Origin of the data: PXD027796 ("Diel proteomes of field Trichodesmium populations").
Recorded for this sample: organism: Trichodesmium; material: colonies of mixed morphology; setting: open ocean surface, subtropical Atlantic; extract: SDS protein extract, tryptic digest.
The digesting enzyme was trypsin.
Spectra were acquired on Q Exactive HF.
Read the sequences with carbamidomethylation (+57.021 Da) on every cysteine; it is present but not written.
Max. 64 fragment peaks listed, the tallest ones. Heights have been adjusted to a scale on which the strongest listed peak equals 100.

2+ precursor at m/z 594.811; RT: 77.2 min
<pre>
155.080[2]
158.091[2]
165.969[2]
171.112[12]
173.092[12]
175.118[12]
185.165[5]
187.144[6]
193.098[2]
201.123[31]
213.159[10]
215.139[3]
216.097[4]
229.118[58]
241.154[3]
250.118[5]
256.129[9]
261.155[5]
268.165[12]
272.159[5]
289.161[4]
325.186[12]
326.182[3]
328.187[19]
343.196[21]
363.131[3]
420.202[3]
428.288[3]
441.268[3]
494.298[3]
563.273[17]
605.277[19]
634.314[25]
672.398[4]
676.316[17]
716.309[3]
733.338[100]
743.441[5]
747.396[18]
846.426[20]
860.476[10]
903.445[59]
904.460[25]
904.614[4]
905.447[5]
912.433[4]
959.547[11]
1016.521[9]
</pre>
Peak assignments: y1 +R 175.118, y2 +N 289.161, y3 +M 420.202, y5 +GQ 605.277, y6 +A 676.316, y7 +G 733.338, y8 +I 846.426, y9 +G 903.445, y10 +L 1016.521, b2 +AT 173.092, b4 +LG 343.196, y1-NH3 158.091, y7-NH3 716.309, b2-H2O 155.080, b3-H2O 268.165, b4-H2O 325.186, internal LG 171.112, internal TL-CO 187.144, internal TL 215.139, internal TLG 272.159
Best candidate: ATLGIGAGQMNR
Assignment confidence: 99%
Alternatives: none close
Monoisotopic mass: 1187.6081 Da | Intensity explained: 53% | Neutral mass: 1187.607 Da